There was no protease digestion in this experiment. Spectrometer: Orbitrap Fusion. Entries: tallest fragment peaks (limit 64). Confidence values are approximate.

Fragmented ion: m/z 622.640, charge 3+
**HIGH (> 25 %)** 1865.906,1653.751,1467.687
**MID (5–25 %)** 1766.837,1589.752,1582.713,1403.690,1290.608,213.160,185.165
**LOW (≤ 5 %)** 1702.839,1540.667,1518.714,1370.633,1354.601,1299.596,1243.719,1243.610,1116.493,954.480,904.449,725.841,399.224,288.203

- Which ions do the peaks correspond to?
  y2 +RL = 288.203, y7 = 954.480, y10 +TED = 1299.596, y11 +A = 1370.633, y12 +P = 1467.687, y13 +D = 1582.713, y14 +A = 1653.751, y15 +L = 1766.837, b2 +VL = 213.160, b4 +AD = 399.224, y12-CH4SO = 1403.690, y12-NH3++ = 725.841, y13-CH4SO = 1518.714, y14-CH4SO = 1589.752, y15-CH4SO = 1702.839, a2 = 185.165, prec = 1865.906

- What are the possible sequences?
  VLADPATEDTFRM[Oxidation]DRL
Confidence: confident, 99%

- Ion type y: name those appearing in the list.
  y2, y7, y10, y11, y12, y13, y14 and y15.

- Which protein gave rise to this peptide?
  CREB-regulated transcription coactivator 1 (CRTC1, Q6UUV9), residues 619 to 634.

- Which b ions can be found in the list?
  b2 and b4.

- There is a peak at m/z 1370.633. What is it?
  m/z 1370.633 corresponds to y11, i.e. the last 11 residues (ATEDTFRMDRL), charge 1+.